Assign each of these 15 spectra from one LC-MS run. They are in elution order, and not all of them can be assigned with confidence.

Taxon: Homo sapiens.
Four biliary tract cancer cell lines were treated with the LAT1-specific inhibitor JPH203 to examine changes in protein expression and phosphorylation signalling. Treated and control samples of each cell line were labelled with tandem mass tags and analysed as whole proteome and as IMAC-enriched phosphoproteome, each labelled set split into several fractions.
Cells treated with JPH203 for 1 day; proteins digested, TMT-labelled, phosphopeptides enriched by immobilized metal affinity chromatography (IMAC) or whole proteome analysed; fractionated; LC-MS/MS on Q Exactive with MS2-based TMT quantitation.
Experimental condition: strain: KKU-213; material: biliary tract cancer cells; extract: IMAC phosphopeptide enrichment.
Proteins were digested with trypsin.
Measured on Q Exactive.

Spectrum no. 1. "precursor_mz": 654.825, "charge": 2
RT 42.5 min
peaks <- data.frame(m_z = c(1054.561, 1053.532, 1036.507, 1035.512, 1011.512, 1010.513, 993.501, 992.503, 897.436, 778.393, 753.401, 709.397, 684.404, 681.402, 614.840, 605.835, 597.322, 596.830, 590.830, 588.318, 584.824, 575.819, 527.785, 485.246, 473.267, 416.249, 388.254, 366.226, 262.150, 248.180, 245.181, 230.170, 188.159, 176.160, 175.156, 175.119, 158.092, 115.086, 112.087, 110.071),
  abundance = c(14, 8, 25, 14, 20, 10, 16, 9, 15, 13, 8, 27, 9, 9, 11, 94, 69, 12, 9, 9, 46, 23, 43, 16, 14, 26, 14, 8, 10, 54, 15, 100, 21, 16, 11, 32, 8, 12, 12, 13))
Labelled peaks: y1 at 175.119; y2 at 262.150; b1 at 416.249; b2 at 473.267; y1-NH3 at 158.092; y5-H3PO4 at 485.246; b4-NH3 at 709.397; a1 at 388.254; precursor-H3PO4++ at 605.835; immonium R-NH3 at 112.087; whole tag at 230.170
Sequences that fit:
* (tmt)-WGPRPGS(ph)SR [0.90]
* (tmt)-WGPRPGSS(ph)R [0.10]
The site of the modification is ambiguous.
Formula: C51[13C]4H87N17[15N]O17P | Calculated mass: 1307.6339 Da | Matched intensity: 39% | Protein: Protein PRRC2A (PRRC2A, P48634) | Species: Homo sapiens | Neutral mass: 1307.635 Da

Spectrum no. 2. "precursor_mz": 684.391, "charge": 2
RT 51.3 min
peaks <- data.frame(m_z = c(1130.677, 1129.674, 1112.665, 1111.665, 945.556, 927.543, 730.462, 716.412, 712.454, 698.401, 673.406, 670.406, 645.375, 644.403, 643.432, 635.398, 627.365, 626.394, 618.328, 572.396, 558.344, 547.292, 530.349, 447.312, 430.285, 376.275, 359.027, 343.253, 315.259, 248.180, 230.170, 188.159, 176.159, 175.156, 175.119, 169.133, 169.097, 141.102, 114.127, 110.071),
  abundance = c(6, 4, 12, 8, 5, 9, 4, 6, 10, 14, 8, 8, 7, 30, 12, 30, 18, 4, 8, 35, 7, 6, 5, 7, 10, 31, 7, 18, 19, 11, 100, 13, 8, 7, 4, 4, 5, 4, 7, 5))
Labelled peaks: y1 at 376.275; y3 at 572.396; y4 at 643.432; b1 at 343.253; b2 at 430.285; b3 at 558.344; y5-H3PO4 at 712.454; y7-H3PO4 at 927.543; b4-H3PO4 at 627.365; b5-H3PO4 at 698.401; a1 at 315.259; a3 at 530.349; precursor-H3PO4++ at 635.398; internal-AP-CO at 141.102; internal-AP at 169.097; whole tag at 230.170
Sequences that fit:
* (tmt)-ISQS(ph)APVK(tmt) [0.99]
Formula: C52[13C]8H105N12[15N]2O19P | Calculated mass: 1366.7627 Da | Matched intensity: 63% | Protein: Transcriptional coactivator YAP1 (YAP1, P46937) | Species: Homo sapiens | Neutral mass: 1366.767 Da

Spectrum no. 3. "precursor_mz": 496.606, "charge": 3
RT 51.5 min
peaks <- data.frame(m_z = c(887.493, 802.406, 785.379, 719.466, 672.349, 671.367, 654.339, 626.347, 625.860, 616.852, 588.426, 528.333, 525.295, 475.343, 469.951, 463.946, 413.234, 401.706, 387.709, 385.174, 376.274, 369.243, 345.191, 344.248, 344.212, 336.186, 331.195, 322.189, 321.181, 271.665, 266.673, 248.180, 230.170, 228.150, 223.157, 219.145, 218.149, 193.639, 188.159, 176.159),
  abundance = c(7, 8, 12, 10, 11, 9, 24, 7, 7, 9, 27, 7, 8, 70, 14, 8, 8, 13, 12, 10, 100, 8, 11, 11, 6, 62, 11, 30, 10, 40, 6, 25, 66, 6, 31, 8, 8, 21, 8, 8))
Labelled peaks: y1 at 376.274; y2 at 475.343; y3 at 588.426; y4 at 719.466; b1++ at 193.639; b4++ at 385.174; b2-H2O++ at 228.150; b3-H3PO4++ at 271.665; b4-H3PO4 at 671.367; b4-H3PO4++ at 336.186; b5-H3PO4 at 802.406; b5-H3PO4++ at 401.706; precursor-H3PO4+++ at 463.946; whole tag at 230.170
Sequences that fit:
* (tmt)-RSS(ph)EMLVK(tmt) [0.50]
* (tmt)-RS(ph)SEMLVK(tmt) [0.45]
The site of the modification is ambiguous.
Protein: Kinesin light chain 2 (KLC2, Q9H0B6) | Species: Homo sapiens | Neutral mass: 1486.796 Da

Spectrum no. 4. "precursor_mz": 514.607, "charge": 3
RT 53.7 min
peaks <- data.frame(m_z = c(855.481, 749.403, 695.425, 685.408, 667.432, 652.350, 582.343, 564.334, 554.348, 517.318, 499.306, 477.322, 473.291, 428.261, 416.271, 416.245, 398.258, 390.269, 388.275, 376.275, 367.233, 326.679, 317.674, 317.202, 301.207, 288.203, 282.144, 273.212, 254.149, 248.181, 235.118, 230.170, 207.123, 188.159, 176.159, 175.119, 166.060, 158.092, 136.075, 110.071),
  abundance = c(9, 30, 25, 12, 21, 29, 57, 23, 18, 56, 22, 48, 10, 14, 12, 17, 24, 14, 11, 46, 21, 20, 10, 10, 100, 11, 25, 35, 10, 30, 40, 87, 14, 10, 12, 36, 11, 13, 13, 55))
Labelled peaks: y1 at 175.119; y2 at 288.203; b1 at 301.207; b2 at 398.258; b4 at 582.343; b5 at 695.425; y1-NH3 at 158.092; y4-H3PO4 at 428.261; y6-H3PO4 at 652.350; y6-H3PO4++ at 326.679; y7-H3PO4 at 749.403; b4-H2O at 564.334; a1 at 273.212; a4 at 554.348; a5 at 667.432; internal-PH-CO at 207.123; internal-PH at 235.118; internal-PPS at 282.144; immonium H at 110.071; whole tag at 230.170
Sequences that fit:
* (tmt)-APPSLPHSAS(ph)LR [0.70]
* (tmt)-APPSLPHS(ph)ASLR [0.25]
The site of the modification is ambiguous.
Protein: Ras GTPase-activating protein nGAP (RASAL2, Q9UJF2) | Species: Homo sapiens | Neutral mass: 1540.799 Da

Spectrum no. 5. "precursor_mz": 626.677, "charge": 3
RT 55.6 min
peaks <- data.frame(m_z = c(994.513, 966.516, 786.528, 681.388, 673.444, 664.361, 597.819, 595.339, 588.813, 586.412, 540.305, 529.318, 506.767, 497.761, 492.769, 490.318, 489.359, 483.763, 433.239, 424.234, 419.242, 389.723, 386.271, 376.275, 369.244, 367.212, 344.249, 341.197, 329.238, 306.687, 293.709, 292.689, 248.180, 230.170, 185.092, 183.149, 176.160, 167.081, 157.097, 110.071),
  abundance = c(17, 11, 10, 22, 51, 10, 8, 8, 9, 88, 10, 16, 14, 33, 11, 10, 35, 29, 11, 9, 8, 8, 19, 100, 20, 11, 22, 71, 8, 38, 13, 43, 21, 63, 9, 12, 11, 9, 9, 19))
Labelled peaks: y1 at 376.275; y2 at 489.359; y3 at 586.412; y3++ at 293.709; y4 at 673.444; y5 at 786.528; b1 at 386.271; b3++ at 306.687; b3-NH3 at 595.339; b4-H3PO4 at 681.388; b4-H3PO4++ at 341.197; b5-H3PO4++ at 389.723; b6-H3PO4++ at 433.239; b7-H3PO4 at 994.513; b7-H3PO4++ at 497.761; b9-H3PO4++ at 597.819; internal-PS-CO at 157.097; internal-PS-H2O at 167.081; internal-PS at 185.092; whole tag at 230.170
Sequences that fit:
* (tmt)-RPES(ph)PSEISPIK(tmt) [0.99]
Formula: C74[13C]8H139N18[15N]2O27P | Calculated mass: 1877.0065 Da | Matched intensity: 67% | Protein: Wings apart-like protein homolog (WAPL, Q7Z5K2) | Species: Homo sapiens | Neutral mass: 1877.009 Da

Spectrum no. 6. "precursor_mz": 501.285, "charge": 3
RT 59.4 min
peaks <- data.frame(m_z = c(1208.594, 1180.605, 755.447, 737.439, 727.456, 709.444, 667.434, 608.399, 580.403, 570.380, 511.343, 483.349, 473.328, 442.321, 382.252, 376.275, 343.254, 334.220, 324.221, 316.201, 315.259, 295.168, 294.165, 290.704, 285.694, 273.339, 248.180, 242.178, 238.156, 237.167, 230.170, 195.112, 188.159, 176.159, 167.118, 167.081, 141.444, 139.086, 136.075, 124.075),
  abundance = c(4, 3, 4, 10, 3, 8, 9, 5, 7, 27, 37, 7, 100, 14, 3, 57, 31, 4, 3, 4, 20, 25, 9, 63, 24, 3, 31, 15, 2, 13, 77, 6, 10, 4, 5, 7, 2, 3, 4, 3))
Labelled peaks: y1 at 376.275; y2 at 473.328; y2++ at 237.167; y3 at 570.380; y3++ at 285.694; y4 at 667.434; y4++ at 334.220; b1 at 343.254; b2 at 442.321; b3-H3PO4 at 511.343; b4-H3PO4 at 608.399; b5-H3PO4 at 737.439; a1 at 315.259; internal-PP-CO at 167.118; internal-PP at 195.112; whole tag at 230.170
Sequences that fit:
* (tmt)-LVS(ph)PEPPPK(tmt) [0.99]
Formula: C61[13C]8H115N12[15N]2O20P | Calculated mass: 1500.8359 Da | Matched intensity: 66% | Protein: Band 4.1-like protein 1 (EPB41L1, Q9H4G0) | Species: Homo sapiens | Neutral mass: 1500.833 Da

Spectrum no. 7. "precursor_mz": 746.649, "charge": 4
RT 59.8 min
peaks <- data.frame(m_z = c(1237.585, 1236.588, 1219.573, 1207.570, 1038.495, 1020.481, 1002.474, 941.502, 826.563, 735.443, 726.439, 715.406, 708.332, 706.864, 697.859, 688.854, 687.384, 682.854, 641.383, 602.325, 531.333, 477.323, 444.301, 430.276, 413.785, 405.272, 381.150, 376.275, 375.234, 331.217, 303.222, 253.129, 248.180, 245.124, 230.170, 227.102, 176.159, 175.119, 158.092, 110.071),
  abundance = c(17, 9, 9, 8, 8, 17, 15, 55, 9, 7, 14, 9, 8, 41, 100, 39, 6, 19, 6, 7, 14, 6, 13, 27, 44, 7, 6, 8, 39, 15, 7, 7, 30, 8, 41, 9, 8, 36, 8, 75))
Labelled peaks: y1 at 175.119; y4 at 430.276; y6 at 602.325; y7 at 715.406; y9 at 941.502; y1-NH3 at 158.092; b3-H3PO4 at 826.563; b3-H3PO4++ at 413.785; b8-H3PO4++ at 641.383; b10-H3PO4++ at 726.439; internal-HQD at 381.150; immonium H at 110.071; whole tag at 230.170
Sequences that fit:
* (tmt)-RK(tmt)T(ph)PEASAIGLHQDPELGDAALR [0.90]
Formula: C120[13C]8H214N35[15N]2O42P | Calculated mass: 2982.5694 Da | Matched intensity: 41% | Protein: Phosphatidylinositol-3,5-bisphosphate 3-phosphatase MTMR3 (MTMR3, Q13615) | Species: Homo sapiens | Neutral mass: 2982.567 Da

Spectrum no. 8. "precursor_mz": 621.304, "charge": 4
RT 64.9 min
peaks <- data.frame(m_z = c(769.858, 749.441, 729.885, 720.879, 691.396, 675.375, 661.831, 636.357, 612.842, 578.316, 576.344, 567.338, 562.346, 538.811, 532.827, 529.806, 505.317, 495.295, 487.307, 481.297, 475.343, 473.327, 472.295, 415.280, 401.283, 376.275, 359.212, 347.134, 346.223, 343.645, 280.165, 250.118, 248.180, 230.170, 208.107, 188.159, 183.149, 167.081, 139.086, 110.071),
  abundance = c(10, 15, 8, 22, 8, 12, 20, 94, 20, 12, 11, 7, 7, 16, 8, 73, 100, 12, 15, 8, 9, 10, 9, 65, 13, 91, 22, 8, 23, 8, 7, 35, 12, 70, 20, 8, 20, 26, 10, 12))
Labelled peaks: y1 at 376.275; y2 at 505.317; y3 at 636.357; y4 at 749.441; b1 at 359.212; b2 at 472.295; b3++ at 415.280; b4++ at 495.295; y2-H2O at 487.307; b5-H3PO4++ at 529.806; b7-H3PO4++ at 661.831; whole tag at 230.170
Sequences that fit:
* (tmt)-EIK(tmt)C(cam)S(ph)PS(ph)ESPLMEK(tmt) [0.45]
* (tmt)-EIK(tmt)C(cam)S(ph)PSES(ph)PLMEK(tmt) [0.40]
* (tmt)-EIK(tmt)C(cam)SPS(ph)ES(ph)PLMEK(tmt) [0.10]
The site of the modification is ambiguous.
Protein: Sodium-dependent phosphate transporter 1 (SLC20A1, Q8WUM9) | Species: Homo sapiens | Neutral mass: 2481.187 Da

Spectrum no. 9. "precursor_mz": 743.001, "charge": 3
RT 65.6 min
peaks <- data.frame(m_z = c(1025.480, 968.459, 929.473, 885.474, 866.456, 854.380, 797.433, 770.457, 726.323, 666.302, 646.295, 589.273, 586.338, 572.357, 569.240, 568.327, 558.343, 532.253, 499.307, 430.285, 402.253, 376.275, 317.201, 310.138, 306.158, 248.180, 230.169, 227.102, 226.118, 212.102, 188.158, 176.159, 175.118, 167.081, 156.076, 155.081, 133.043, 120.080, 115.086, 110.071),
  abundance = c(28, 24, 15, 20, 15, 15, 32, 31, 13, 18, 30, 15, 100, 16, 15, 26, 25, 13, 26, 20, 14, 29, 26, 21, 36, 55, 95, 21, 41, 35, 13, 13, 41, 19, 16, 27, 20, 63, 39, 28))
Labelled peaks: y1 at 175.118; y2 at 306.158; y4 at 532.253; y5 at 589.273; y6 at 646.295; y9 at 968.459; y10 at 1025.480; b1 at 317.201; b2 at 430.285; y7-NH3 at 726.323; y8-NH3 at 854.380; b3-H2O at 499.307; b4-H3PO4 at 586.338; b4-H2O at 666.302; b6-H3PO4 at 797.433; internal-GP at 155.081; internal-PN at 212.102; internal-PQ at 226.118; internal-PE at 227.102; internal-PGGPEM at 569.240; immonium F at 120.080; immonium C(cam) at 133.043; whole tag at 230.169
Sequences that fit:
* (tmt)-SLSS(ph)PNC(cam)FGPQPGGPEMR [0.55]
* (tmt)-SLS(ph)SPNC(cam)FGPQPGGPEMR [0.45]
The site of the modification is ambiguous.
Protein: Uncharacterized protein C6orf132 (C6orf132, Q5T0Z8) | Species: Homo sapiens | Neutral mass: 2225.981 Da

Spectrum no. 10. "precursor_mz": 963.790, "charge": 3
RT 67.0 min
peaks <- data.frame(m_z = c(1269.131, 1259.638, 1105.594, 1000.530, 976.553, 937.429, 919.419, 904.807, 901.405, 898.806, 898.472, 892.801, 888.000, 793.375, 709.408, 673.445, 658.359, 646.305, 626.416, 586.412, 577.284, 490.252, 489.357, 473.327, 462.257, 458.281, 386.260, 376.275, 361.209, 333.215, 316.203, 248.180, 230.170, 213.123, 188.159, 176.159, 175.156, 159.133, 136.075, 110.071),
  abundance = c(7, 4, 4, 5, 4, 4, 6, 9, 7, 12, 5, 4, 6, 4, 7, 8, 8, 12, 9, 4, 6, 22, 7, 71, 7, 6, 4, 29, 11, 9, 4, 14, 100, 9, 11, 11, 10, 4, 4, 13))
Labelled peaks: y1 at 376.275; y2 at 473.327; y3 at 586.412; y4 at 673.445; y7 at 976.553; y8 at 1105.594; y12++ at 888.000; b1 at 361.209; b2 at 490.252; b3 at 577.284; b4-H3PO4 at 646.305; b5-H3PO4 at 793.375; a1 at 333.215; a2 at 462.257; whole tag at 230.170
Sequences that fit:
* (tmt)-MESS(ph)FGS(ph)PSK(tmt)QESSESLPK(tmt) [0.55]
* (tmt)-MESSFGS(ph)PS(ph)K(tmt)QESSESLPK(tmt) [0.25]
* (tmt)-MESS(ph)FGSPS(ph)K(tmt)QESSESLPK(tmt) [0.15]
The site of the modification is ambiguous.
Protein: Activating transcription factor 7-interacting protein 1 (ATF7IP, Q6VMQ6) | Species: Homo sapiens | Neutral mass: 2888.348 Da

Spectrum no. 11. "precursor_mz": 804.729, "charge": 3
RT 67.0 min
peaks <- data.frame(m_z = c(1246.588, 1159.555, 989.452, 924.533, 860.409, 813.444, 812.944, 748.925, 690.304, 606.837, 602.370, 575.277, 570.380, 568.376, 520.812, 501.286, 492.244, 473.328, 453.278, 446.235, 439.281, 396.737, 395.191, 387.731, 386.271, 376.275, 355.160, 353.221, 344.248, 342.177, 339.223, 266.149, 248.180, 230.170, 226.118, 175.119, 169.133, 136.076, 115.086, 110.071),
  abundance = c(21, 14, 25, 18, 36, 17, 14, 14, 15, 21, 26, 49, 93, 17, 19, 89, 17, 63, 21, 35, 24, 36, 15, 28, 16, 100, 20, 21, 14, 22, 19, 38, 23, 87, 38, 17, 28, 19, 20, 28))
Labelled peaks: y1 at 175.119; y4 at 446.235; y5 at 575.277; y6 at 690.304; y8 at 860.409; y9 at 989.452; y11 at 1159.555; y12 at 1246.588; b1 at 386.271; y3-NH3 at 342.177; b3-H3PO4 at 568.376; b4-H3PO4++ at 353.221; b5-H3PO4++ at 396.737; b6-H3PO4++ at 453.278; b9-H3PO4++ at 606.837; immonium H at 110.071; immonium Y at 136.076; whole tag at 230.170
Sequences that fit:
* (tmt)-RIS(ph)HSLYSGIEGLDESPSR [0.90]
* (tmt)-RISHS(ph)LYSGIEGLDESPSR [0.10]
The site of the modification is ambiguous.
Formula: C97[13C]4H164N28[15N]O37P | Calculated mass: 2411.1685 Da | Matched intensity: 40% | Protein: Partitioning defective 3 homolog (PARD3, Q8TEW0) | Species: Homo sapiens | Neutral mass: 2411.165 Da

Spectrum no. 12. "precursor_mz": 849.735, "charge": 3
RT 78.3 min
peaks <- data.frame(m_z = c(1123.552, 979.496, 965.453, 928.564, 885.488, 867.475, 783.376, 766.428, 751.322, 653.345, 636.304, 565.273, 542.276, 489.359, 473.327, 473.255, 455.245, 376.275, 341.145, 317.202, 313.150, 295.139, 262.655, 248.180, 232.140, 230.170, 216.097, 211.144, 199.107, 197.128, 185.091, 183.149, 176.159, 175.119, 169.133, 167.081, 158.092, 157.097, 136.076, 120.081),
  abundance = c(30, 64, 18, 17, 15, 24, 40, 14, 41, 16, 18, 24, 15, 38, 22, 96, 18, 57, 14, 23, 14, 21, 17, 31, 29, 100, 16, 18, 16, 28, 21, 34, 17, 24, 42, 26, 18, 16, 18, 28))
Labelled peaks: y1 at 175.119; y2 at 232.140; y5 at 565.273; y6 at 636.304; y7 at 783.376; y9 at 979.496; y11 at 1123.552; b1 at 317.202; y1-NH3 at 158.092; b3-H3PO4 at 473.255; b5-H2O at 751.322; b7-H3PO4 at 885.488; b7-H2O at 965.453; internal-PS-CO at 157.097; internal-PS-H2O at 167.081; internal-PV-CO at 169.133; internal-PS at 185.091; internal-PV at 197.128; internal-PT at 199.107; internal-SQ at 216.097; internal-PSQ-H2O at 295.139; internal-PSQ at 313.150; immonium F at 120.081; whole tag at 230.170
Sequences that fit:
* (tmt)-SSS(ph)PTLTPSQEGSPVFAGFEGR [0.70]
* (tmt)-SS(ph)SPTLTPSQEGSPVFAGFEGR [0.15]
The site of the modification is ambiguous.
Protein: MSL complex subunit 3B (MSL3B, P0C860) | Species: Homo sapiens | Neutral mass: 2546.183 Da

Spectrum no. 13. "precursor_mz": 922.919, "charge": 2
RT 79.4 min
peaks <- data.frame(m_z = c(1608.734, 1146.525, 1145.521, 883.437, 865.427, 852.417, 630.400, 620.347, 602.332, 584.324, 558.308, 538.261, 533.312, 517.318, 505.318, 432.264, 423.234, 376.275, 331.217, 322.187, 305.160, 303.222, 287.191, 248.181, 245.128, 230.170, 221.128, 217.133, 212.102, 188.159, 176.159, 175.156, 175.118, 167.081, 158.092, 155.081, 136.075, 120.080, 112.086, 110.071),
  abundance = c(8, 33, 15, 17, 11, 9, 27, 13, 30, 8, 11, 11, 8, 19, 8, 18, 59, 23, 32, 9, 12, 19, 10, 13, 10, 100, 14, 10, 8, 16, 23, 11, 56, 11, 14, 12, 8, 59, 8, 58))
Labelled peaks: y1 at 175.118; y2 at 322.187; y3 at 423.234; y4 at 538.261; y9 at 1145.521; b1 at 331.217; b2 at 432.264; b3 at 533.312; y1-NH3 at 158.092; y2-NH3 at 305.160; b4-H3PO4 at 602.332; a1 at 303.222; a3 at 505.318; internal-PF-CO at 217.133; internal-PF at 245.128; immonium R-NH3 at 112.086; immonium F at 120.080; whole tag at 230.170
Sequences that fit:
* (tmt)-TTTS(ph)PFFSEDTFR [0.95]
Formula: C77[13C]4H119N17[15N]O29P | Calculated mass: 1843.8233 Da | Matched intensity: 57% | Protein: Zinc finger protein 827 (ZNF827, Q17R98) | Species: Homo sapiens | Neutral mass: 1843.823 Da

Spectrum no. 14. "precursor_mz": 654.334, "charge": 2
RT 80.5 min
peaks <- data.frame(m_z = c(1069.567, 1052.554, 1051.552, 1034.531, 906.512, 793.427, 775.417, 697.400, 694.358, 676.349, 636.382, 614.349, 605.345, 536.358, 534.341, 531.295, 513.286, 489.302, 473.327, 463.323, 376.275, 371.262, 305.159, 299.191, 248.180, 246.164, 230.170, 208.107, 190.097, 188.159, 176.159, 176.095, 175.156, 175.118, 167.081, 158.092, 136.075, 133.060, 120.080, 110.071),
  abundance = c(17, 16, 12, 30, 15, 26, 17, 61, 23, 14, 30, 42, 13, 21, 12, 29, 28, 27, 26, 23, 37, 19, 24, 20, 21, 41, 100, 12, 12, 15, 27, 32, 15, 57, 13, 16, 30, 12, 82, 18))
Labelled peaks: y1 at 175.118; y4 at 534.341; y5 at 697.400; y1-NH3 at 158.092; y2-NH3 at 305.159; b3-H3PO4 at 513.286; b4-H3PO4 at 676.349; b5-H3PO4 at 775.417; precursor-H3PO4++ at 605.345; immonium F at 120.080; immonium Y at 136.075; whole tag at 230.170
Sequences that fit:
* (tmt)-S(ph)VDYVLFR [0.99]
Formula: C55[13C]4H92N12[15N]O18P | Calculated mass: 1306.6525 Da | Matched intensity: 42% | Protein: Protein ENTREP3 (ENTREP3, P81408) | Species: Homo sapiens | Neutral mass: 1306.653 Da

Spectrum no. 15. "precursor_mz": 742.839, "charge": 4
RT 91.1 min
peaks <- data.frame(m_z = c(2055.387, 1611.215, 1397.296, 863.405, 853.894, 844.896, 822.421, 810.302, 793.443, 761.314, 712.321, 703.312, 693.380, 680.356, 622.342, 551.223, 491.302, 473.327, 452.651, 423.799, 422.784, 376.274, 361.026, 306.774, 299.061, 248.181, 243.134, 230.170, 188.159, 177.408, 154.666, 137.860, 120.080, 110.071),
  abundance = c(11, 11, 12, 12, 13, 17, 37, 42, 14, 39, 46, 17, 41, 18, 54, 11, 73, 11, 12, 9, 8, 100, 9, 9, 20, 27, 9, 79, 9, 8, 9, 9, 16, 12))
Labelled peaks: y1 at 376.274; y2 at 491.302; y3 at 622.342; y4 at 693.380; y5 at 822.421; b12++ at 810.302; b12-H3PO4++ at 761.314; internal-IE at 243.134; immonium H at 110.071; whole tag at 230.170
Sequences that fit:
* (tmt)-AS(ph)SARHS(ph)SEDSDITSLIEAMDK(tmt) [0.10]
* (tmt)-AS(ph)SARHSS(ph)EDSDITSLIEAMDK(tmt) [0.10]
* (tmt)-ASSARHS(ph)S(ph)EDSDITSLIEAMDK(tmt) [0.10]
* (tmt)-ASS(ph)ARHS(ph)SEDSDITSLIEAMDK(tmt) [0.10]
The site of the modification is ambiguous.
Neutral mass: 2967.327 Da